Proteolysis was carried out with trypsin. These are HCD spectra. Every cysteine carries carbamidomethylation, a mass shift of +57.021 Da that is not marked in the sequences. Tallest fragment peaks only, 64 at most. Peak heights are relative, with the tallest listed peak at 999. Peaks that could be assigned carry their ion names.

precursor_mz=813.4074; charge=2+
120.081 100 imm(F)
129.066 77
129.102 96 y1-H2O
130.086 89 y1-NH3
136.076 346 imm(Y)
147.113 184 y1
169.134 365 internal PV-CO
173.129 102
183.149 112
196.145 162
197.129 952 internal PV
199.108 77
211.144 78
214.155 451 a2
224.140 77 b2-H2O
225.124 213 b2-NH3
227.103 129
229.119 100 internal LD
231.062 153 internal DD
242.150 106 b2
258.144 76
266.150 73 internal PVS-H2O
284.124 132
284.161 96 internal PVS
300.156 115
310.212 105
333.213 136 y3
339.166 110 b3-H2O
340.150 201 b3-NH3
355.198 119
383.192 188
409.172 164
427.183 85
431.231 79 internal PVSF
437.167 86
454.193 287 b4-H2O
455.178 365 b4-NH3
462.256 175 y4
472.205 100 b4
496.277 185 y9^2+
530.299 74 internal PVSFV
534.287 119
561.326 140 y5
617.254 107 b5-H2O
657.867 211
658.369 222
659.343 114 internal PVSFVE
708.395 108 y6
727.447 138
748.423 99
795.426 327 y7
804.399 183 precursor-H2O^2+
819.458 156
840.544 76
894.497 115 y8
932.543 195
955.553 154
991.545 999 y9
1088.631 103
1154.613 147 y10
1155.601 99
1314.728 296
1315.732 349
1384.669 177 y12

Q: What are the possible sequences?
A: QLDDYPVSFVESVK
How sure: confident, 99%
Other candidates: none

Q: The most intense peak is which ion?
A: The ion y9 accounts for m/z 991.545: the last 9 residues (PVSFVESVK), charge 1+.